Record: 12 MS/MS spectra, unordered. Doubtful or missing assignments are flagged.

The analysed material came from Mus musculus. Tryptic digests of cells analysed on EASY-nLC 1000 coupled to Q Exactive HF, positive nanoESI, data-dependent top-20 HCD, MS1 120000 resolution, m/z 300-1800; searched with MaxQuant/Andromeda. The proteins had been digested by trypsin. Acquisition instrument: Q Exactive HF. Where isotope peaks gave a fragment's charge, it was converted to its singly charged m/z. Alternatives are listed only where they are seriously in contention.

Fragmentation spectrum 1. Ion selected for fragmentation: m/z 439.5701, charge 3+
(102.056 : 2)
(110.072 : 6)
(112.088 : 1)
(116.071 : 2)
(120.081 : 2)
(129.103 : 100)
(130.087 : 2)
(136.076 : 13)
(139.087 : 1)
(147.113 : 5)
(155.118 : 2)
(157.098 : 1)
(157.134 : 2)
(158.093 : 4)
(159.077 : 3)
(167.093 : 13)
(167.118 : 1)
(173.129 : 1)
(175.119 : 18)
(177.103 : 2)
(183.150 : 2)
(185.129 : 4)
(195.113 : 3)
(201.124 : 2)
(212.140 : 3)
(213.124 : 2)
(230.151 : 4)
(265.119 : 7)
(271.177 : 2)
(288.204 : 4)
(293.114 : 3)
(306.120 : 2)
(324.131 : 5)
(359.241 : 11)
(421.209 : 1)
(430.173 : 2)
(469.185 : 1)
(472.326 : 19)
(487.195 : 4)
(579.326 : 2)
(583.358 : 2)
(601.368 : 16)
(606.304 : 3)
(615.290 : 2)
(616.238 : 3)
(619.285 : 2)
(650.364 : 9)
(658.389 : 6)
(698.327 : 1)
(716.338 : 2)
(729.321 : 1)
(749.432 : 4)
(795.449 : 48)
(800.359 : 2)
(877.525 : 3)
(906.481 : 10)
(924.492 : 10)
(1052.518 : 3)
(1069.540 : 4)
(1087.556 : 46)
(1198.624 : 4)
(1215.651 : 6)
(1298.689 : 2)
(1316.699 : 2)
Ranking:
  TKYEH[+57.0215]ELALR	more likely than not, 70%
  TKYE[+57.0215]HELALR	less likely, 5%
These differ only in where the modification sits.
Peak labels for the leading candidate:
ion	m/z
immonium E	102.056
immonium H	110.072
immonium R-NH3	112.088
immonium Y	136.076
internal LA-CO	157.134
y(1)-NH3	158.093
y(1)	175.119
internal LA	185.129
b(2)-H2O	212.140
b(2)-NH3	213.124
b(2)	230.151
internal YE-CO	265.119
y(2)-NH3	271.177
y(2)	288.204
internal YE	293.114
internal EH[+57.0215]-H2O	306.120
internal EH[+57.0215]	324.131
y(3)	359.241
internal KYE	421.209
internal YEH[+57.0215]-H2O	469.185
y(4)	472.326
internal YEH[+57.0215]	487.195
y(5)-H2O	583.358
y(5)	601.368
internal KYEH[+57.0215]	615.290
internal YEH[+57.0215]E	616.238
b(5)-H2O	698.327
b(5)	716.338
y(6)	795.449
y(7)-H2O	906.481
y(7)	924.492
y(8)-H2O	1069.540
y(8)	1087.556
y(9)-NH3	1198.624
y(9)	1215.651
precursor	1316.699

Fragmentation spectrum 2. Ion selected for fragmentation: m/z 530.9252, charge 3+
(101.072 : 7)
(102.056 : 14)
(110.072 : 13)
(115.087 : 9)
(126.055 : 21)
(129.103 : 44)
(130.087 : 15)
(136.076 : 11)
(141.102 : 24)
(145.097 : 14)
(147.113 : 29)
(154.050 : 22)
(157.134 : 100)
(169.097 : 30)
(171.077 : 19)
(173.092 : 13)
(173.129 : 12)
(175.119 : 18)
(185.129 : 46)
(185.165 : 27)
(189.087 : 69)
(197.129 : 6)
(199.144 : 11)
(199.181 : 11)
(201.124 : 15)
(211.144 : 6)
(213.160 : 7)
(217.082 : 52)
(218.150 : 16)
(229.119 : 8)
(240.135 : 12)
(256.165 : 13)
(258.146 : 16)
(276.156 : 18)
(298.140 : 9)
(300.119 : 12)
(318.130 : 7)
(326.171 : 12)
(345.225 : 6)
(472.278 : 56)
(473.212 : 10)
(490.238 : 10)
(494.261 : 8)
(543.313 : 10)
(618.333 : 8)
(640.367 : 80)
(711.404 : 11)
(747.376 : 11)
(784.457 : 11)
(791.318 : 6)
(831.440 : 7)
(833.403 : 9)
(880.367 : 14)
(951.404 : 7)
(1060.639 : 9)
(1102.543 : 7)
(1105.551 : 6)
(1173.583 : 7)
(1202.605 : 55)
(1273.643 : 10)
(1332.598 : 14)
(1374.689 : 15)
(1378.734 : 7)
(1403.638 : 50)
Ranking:
  SETAPAETAAPAPVEK, carrying a sodium ion in place of a proton (+21.982 Da) at an undetermined site	highly likely, 90%
Peak labels:
ion	m/z
immonium E	102.056
y(1)-H2O	129.103
y(1)-NH3	130.087
y(1)	147.113
a(2)	189.087
b(2)	217.082
internal APA	240.135
y(2)-H2O	258.146
y(2)	276.156
b(3)-H2O	300.119
b(3)	318.130
internal PVE	326.171
y(4)	472.278
internal PAPVE	494.261
y(5)	543.313
y(6)	640.367
y(7)	711.404
b(8)-H2O	791.318
b(9)	880.367
b(10)	951.404
y(11)	1105.551
y(12)	1202.605
y(13)	1273.643
y(14)	1374.689

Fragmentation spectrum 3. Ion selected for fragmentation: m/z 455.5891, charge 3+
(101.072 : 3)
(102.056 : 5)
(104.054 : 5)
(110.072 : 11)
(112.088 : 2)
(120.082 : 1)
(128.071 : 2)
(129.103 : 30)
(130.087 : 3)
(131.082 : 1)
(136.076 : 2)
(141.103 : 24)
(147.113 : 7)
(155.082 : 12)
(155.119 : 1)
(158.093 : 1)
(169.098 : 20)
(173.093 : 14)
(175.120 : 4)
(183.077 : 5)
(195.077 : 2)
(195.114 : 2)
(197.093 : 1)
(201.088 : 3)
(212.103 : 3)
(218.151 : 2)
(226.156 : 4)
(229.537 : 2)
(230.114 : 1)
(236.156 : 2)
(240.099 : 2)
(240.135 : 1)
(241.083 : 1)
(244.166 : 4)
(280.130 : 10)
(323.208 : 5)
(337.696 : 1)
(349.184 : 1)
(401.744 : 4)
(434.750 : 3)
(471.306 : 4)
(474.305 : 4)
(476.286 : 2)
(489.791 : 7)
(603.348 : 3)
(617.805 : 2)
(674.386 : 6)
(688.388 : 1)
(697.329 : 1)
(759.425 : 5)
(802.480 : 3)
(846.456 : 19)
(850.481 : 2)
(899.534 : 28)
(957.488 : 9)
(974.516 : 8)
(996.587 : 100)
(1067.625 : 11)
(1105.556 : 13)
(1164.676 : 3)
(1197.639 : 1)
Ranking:
  EAPAPPKAEAK[+57.0215]AK	more likely than not, 70%
Peak labels:
ion	m/z
a(1)	102.056
y(1)-H2O	129.103
y(1)-NH3	130.087
internal AP-CO	141.103
y(1)	147.113
internal AP	169.098
a(2)	173.093
b(2)-H2O	183.077
internal PP	195.114
b(2)	201.088
y(2)	218.151
internal PK	226.156
internal APA	240.135
b(3)-H2O	280.130
internal PPK	323.208
y(6)++	337.696
y(7)++	401.744
y(4)	474.305
y(9)-H2O++	489.791
y(5)	603.348
y(6)	674.386
y(7)	802.480
y(8)	899.534
y(9)	996.587
y(10)	1067.625
y(11)	1164.676

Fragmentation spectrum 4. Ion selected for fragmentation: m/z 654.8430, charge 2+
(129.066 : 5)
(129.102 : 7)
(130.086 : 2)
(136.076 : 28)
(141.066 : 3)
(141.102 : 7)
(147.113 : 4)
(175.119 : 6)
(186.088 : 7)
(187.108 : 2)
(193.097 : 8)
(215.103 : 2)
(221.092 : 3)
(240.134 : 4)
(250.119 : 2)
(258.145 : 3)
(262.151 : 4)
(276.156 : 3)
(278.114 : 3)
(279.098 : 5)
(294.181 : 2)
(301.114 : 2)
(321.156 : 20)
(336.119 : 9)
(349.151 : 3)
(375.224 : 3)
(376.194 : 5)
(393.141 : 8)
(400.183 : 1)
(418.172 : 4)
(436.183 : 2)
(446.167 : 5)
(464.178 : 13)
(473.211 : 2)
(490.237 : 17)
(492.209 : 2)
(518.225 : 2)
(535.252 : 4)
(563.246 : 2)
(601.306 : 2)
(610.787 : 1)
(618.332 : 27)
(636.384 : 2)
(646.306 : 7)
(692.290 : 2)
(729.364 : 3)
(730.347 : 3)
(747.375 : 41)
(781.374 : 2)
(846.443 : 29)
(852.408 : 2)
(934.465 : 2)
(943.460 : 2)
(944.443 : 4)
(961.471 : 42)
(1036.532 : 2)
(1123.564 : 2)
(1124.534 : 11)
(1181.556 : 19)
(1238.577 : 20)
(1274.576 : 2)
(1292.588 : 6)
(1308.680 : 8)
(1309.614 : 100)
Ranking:
  K[+57.0215]SLAAAGYDVEK	less likely, 35%
Peak labels:
ion	m/z
y(1)-H2O	129.102
y(1)-NH3	130.086
immonium Y	136.076
y(1)	147.113
y(2)-H2O	258.145
y(2)	276.156
y(3)	375.224
y(7)	781.374
y(8)	852.408
b(9)	934.465
y(10)	1036.532
y(11)	1123.564
precursor	1308.680

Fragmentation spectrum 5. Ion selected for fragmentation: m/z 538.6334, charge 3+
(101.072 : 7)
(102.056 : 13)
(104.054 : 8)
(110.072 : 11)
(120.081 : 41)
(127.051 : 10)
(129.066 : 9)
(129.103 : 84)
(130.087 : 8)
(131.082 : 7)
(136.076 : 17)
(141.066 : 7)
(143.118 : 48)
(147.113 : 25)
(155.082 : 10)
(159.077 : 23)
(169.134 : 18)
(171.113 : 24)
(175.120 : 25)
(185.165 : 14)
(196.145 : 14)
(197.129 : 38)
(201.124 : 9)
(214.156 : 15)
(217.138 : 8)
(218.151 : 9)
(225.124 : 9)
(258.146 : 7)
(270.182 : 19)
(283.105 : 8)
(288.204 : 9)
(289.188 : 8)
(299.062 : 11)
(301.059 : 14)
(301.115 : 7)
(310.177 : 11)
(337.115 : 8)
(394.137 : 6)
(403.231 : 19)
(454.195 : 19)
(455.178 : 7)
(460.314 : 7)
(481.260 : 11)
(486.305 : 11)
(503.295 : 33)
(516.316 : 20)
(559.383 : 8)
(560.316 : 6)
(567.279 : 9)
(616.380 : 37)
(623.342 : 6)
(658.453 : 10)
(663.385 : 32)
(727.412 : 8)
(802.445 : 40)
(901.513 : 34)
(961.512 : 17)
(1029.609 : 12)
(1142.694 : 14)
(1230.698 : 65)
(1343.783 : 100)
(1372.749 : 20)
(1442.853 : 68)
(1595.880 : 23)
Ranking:
  QLDDLKVE[+57.0215]LSQLR	highly likely, 90%
Elemental formula: C69H120N20O24
Precursor error: -0.0 ppm
Bond coverage: 9 of 12
Organism: Mus musculus
Peak labels:
ion	m/z
a(1)	101.072
y(1)	175.120
a(2)	214.156
b(2)-NH3	225.124
y(2)	288.204
b(4)-H2O	454.195
b(4)-NH3	455.178
y(4)	503.295
b(5)-H2O	567.279
y(5)	616.380
y(6)	802.445
y(7)	901.513
y(8)	1029.609
y(9)	1142.694
y(11)	1372.749

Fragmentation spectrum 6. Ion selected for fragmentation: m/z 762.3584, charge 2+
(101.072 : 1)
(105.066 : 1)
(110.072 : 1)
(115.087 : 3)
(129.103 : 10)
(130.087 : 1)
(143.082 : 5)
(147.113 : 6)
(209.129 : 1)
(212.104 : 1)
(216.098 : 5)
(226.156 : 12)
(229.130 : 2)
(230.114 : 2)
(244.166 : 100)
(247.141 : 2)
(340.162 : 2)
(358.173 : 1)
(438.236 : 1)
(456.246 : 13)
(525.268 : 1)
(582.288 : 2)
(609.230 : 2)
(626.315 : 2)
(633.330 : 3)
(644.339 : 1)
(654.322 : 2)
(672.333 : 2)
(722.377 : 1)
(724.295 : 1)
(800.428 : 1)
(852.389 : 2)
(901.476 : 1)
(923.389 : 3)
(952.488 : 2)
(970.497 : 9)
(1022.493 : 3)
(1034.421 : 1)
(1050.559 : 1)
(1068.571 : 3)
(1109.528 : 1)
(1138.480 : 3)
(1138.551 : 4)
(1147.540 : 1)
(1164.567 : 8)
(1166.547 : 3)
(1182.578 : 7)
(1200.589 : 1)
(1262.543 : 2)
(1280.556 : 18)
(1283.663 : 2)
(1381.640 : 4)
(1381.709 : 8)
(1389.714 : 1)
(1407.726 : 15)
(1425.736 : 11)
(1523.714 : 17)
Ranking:
  AASQGSGLKTS[+79.9663]PDPK	almost certain, 99%
Elemental formula: C60H103N18O26P
Precursor error: -0.4 ppm
Bond coverage: 11 of 14
Organism: Mus musculus
Peak labels:
ion	m/z
immonium Q	101.072
a(2)	115.087
y(1)-H2O	129.103
y(1)-NH3	130.087
b(2)	143.082
y(1)	147.113
b(3)-H2O	212.104
internal SQ	216.098
y(2)-H2O	226.156
b(3)	230.114
y(2)	244.166
b(4)-H2O	340.162
b(4)	358.173
y(4)-H2O	438.236
y(4)	456.246
y(5)-H3PO4	525.268
y(6)-H3PO4	626.315
a(8)	644.339
b(8)-H2O	654.322
b(8)	672.333
y(6)	724.295
b(9)	800.428
y(7)	852.389
b(10)	901.476
b(11)-H3PO4	970.497
y(9)	1022.493
y(11)-H3PO4	1068.571
y(10)	1109.528
y(11)	1166.547
b(13)-H3PO4	1182.578
b(13)-H2O	1262.543
b(13)	1280.556
y(13)-H3PO4	1283.663
y(13)	1381.640
precursor	1523.714

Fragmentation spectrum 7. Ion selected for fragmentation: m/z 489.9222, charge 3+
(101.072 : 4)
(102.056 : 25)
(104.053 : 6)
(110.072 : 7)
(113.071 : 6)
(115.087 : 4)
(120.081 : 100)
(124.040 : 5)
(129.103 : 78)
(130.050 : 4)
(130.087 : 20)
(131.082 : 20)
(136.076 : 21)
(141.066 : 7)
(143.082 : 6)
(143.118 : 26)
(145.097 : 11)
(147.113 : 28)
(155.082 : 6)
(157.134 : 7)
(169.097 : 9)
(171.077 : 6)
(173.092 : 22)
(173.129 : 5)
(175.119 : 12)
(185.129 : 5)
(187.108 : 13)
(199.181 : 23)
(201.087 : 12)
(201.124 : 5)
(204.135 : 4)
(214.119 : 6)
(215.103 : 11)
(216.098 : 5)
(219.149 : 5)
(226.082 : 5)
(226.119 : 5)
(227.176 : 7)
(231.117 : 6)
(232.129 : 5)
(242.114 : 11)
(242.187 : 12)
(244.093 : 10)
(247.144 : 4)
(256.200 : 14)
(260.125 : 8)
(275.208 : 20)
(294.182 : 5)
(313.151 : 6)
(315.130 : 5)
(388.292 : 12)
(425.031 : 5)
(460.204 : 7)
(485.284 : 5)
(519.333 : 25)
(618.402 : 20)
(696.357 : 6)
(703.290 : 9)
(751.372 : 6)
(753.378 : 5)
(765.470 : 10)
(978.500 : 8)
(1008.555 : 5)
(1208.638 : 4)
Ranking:
  [+57.0215]-TTAENEFVMLKK	more likely than not, 70%
Peak labels:
ion	m/z
immonium E	102.056
immonium M	104.053
immonium F	120.081
y(1)-H2O	129.103
y(1)-NH3	130.087
a(1)	131.082
internal TA-CO	145.097
y(1)	147.113
internal TA-H2O	155.082
internal TA	173.092
internal AE	201.087
internal EN-CO	216.098
internal FV-CO	219.149
internal EN-H2O	226.082
internal VM	231.117
a(2)	232.129
b(2)-H2O	242.114
internal LK	242.187
internal EN	244.093
internal FV	247.144
b(2)	260.125
y(2)	275.208
b(3)-H2O	313.151
internal AEN	315.130
y(3)	388.292
b(4)	460.204
y(4)	519.333
y(5)	618.402
b(6)	703.290
y(6)	765.470
y(8)	1008.555
y(10)	1208.638

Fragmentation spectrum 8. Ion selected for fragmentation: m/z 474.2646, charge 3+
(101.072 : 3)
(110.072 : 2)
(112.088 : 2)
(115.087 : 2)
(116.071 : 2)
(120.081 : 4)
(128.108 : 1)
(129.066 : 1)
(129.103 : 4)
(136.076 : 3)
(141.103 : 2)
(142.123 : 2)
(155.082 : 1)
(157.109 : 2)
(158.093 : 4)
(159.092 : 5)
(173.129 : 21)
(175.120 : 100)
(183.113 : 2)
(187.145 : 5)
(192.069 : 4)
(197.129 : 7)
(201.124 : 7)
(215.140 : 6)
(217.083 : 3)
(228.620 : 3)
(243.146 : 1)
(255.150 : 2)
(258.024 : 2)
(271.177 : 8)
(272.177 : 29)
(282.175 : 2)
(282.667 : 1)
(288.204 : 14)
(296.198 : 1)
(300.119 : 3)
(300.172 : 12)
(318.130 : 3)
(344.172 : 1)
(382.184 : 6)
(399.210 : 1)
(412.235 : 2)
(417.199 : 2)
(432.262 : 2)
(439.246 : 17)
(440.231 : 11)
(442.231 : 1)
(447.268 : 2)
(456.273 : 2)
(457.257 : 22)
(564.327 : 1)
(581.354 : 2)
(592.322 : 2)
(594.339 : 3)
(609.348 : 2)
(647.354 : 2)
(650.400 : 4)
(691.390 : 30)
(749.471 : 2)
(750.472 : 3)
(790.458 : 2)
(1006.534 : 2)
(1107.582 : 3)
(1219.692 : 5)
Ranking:
  ITVTSEVPFSK[+57.0215]R	more likely than not, 75%
Peak labels:
ion	m/z
immonium R-NH3	112.088
immonium F	120.081
y(1)-H2O	157.109
y(1)-NH3	158.093
internal TV-CO	173.129
y(1)	175.120
internal TV-H2O	183.113
a(2)	187.145
b(2)-H2O	197.129
internal TV	201.124
b(2)	215.140
internal SE	217.083
b(3)-H2O	296.198
internal TSE-H2O	300.119
internal TSE	318.130
internal VTSE	417.199
y(3)	447.268
y(4)	594.339
y(5)	691.390
y(6)	790.458
y(8)	1006.534
y(9)	1107.582

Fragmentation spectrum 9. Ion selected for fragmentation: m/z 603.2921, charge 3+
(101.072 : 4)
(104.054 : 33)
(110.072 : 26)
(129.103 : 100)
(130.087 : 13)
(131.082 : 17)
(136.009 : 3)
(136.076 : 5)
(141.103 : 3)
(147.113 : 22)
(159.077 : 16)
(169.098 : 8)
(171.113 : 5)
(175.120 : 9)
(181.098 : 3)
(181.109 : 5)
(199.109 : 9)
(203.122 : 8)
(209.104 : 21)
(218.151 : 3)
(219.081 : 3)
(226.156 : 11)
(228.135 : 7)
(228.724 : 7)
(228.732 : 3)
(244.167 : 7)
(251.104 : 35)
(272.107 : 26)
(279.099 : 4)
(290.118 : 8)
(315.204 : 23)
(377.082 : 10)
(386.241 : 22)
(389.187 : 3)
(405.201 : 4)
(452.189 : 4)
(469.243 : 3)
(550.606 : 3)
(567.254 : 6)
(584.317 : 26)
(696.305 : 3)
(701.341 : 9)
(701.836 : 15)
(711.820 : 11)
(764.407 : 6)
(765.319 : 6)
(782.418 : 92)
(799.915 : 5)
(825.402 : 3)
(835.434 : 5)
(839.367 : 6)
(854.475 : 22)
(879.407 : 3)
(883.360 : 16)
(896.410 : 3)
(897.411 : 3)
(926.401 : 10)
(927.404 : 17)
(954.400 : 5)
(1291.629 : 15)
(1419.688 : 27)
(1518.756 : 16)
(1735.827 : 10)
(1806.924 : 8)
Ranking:
  ASMVQSQEAPKQDAPAK and a sodium ion in place of a proton (+21.982 Da), position not fixed by the fragments	highly likely, 90%
Organism: Mus musculus
Peak labels:
ion	m/z
immonium Q	101.072
immonium M	104.054
y(1)-H2O	129.103
y(1)-NH3	130.087
a(2)	131.082
y(1)	147.113
b(2)	159.077
y(2)	218.151
b(3)-H2O	272.107
b(3)	290.118
y(3)	315.204
y(4)	386.241
b(4)	389.187
internal PKQD	469.243
y(15)+++	550.606
y(13)-H2O++	701.341
y(13)-NH3++	701.836
b(13)++	711.820
y(15)++	825.402
y(8)	854.475
b(8)	883.360
a(9)	926.401
b(9)	954.400
y(12)	1291.629
y(13)	1419.688
y(14)	1518.756

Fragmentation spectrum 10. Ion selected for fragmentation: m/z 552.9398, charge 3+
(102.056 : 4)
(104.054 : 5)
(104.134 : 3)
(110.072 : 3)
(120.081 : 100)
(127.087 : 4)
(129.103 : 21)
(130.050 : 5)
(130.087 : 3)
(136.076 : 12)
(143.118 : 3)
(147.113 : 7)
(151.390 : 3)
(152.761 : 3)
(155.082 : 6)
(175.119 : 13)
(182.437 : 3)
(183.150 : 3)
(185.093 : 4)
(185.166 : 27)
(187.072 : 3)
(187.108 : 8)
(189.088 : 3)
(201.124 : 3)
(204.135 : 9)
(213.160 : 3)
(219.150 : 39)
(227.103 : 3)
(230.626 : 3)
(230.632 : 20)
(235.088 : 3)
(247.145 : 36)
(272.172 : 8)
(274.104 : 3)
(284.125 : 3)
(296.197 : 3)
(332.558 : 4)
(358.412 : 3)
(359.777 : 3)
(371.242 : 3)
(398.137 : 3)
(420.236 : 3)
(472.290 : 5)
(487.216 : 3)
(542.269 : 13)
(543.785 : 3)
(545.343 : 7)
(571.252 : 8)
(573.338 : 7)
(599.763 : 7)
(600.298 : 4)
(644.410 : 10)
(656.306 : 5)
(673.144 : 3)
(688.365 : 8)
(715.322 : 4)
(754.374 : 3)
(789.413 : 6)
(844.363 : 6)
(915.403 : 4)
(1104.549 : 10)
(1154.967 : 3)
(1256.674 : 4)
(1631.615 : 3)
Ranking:
  VFVLGPEAEAC[+57.0215]HE[+14.0157]GK	highly likely, 85%
Elemental formula: C73H113N19O23S
Precursor error: -0.1 ppm
Bond coverage: 9 of 14
Organism: Mus musculus
Peak labels:
ion	m/z
immonium E	102.056
immonium H	110.072
immonium F	120.081
internal GP-CO	127.087
y(1)-H2O	129.103
y(1)-NH3	130.087
y(1)	147.113
internal GP	155.082
internal VL-CO	185.166
y(2)-NH3	187.108
y(2)	204.135
internal VL	213.160
a(2)	219.150
internal PE	227.103
b(2)	247.145
internal GPE	284.125
y(10)++	571.252
y(11)++	599.763
y(12)++	656.306
y(6)	715.322
y(7)	844.363
y(8)	915.403

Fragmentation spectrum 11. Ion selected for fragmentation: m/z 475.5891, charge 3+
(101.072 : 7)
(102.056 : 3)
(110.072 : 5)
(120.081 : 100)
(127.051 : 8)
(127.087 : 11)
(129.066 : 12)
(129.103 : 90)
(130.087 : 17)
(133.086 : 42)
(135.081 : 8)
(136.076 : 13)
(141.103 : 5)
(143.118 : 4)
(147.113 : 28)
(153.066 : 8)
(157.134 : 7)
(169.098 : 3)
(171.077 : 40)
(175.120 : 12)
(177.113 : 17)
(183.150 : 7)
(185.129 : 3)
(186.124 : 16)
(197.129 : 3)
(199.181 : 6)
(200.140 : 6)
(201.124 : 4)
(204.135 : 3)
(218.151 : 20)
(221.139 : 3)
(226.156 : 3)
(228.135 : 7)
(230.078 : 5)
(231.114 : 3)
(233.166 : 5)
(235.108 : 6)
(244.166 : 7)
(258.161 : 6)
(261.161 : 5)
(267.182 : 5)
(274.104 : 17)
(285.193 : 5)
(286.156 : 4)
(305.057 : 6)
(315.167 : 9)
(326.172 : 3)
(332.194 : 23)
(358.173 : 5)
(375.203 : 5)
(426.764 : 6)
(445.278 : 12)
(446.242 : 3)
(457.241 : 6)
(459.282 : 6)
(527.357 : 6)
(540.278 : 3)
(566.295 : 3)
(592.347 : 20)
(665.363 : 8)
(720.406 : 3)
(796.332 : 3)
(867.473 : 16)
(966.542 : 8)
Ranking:
  TD[+57.0215]GKVFQFLNAK	about even, 45%
  [+57.0215]-TDGKVFQFLNAK	less likely, 15%
  TDGK[+57.0215]VFQFLNAK	less likely, 10%
These differ only in where the modification sits.
Peak labels for the leading candidate:
ion	m/z
immonium Q	101.072
immonium F	120.081
y(1)-H2O	129.103
y(1)-NH3	130.087
y(1)	147.113
y(2)-H2O	200.140
y(2)-NH3	201.124
y(2)	218.151
b(2)	274.104
internal GKV	285.193
y(3)-NH3	315.167
y(3)	332.194
internal D[+57.0215]GK	358.173
internal VFQ	375.203
y(4)	445.278
internal FLNA	446.242
internal D[+57.0215]GKV	457.241
b(5)-H2O	540.278
y(5)	592.347
y(6)	720.406
y(7)	867.473
y(8)	966.542

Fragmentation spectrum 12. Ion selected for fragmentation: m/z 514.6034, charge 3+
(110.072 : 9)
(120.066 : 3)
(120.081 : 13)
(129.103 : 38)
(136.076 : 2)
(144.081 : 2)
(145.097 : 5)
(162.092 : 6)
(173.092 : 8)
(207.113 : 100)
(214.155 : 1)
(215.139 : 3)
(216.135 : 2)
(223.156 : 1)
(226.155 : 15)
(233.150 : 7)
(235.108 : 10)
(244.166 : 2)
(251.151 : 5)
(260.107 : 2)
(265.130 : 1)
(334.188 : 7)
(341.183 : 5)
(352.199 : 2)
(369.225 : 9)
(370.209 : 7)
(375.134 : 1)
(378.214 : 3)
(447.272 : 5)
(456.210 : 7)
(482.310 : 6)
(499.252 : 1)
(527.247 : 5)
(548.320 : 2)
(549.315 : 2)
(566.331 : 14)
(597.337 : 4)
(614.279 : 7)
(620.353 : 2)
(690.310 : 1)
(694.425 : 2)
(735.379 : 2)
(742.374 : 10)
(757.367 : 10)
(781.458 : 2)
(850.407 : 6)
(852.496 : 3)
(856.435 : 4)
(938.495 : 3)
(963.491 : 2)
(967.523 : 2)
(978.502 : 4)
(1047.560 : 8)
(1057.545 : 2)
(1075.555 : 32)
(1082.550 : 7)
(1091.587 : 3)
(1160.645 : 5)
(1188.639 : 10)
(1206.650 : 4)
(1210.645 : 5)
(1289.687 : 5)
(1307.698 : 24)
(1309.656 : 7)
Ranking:
  SFPKDDASKPVHLT	almost certain, 99%
Elemental formula: C69H108N18O22
Precursor error: -0.1 ppm
Bond coverage: 11 of 13
Organism: Mus musculus
Termini: one end was not made by the enzyme
Peak labels:
ion	m/z
immonium H	110.072
y(1)	120.066
immonium F	120.081
a(2)	207.113
y(2)-H2O	215.139
internal SK	216.135
internal HL-CO	223.156
internal PK	226.155
y(2)	233.150
b(2)	235.108
internal HL	251.151
internal PVH	334.188
internal PKD	341.183
y(3)-H2O	352.199
y(3)	370.209
internal PVHL	447.272
internal PKDD	456.210
internal PKDDA	527.247
y(5)-H2O	548.320
y(5)	566.331
internal PKDDAS	614.279
b(6)	690.310
y(6)	694.425
y(7)	781.458
y(8)	852.496
y(9)	967.523
y(10)	1082.550
y(11)	1210.645
y(12)-H2O	1289.687
y(12)	1307.698
b(12)	1309.656